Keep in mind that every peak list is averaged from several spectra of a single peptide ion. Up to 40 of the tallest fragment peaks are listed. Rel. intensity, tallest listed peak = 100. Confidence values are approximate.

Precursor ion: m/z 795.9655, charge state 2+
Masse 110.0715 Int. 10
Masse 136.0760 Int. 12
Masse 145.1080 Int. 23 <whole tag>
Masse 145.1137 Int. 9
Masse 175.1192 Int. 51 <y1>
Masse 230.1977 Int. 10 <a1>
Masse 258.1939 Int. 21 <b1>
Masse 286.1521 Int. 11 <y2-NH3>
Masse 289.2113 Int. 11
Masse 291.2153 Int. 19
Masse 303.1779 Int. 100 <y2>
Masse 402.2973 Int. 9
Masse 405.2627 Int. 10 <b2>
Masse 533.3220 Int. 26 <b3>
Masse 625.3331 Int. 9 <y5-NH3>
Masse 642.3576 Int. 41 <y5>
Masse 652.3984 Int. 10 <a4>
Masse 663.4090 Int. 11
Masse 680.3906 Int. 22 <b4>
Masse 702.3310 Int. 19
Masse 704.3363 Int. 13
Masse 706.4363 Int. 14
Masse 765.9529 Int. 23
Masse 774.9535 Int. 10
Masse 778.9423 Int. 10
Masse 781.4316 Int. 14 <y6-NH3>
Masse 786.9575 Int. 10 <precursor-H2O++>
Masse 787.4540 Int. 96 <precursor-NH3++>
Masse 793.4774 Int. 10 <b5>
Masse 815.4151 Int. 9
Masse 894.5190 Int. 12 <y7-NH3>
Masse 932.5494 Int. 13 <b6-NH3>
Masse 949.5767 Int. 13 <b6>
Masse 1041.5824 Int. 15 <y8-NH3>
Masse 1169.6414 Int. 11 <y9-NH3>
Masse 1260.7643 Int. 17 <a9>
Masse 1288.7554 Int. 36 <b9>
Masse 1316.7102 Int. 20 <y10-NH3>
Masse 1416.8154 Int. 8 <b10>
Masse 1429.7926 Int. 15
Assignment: (+144.10)-LFQFLRPLEQR, firm
Modifications: an iTRAQ 4-plex tag on the N-terminus | Molecular formula: C72[13C]3H119N20[15N]O17 | Calculated monoisotopic mass: 1589.9164 Da | Explained intensity: 76% | Bond coverage: 8 of 10 | Order taken from the database: P7-E9

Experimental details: The sample under study is from Plasmodium falciparum. Fragmented by HCD.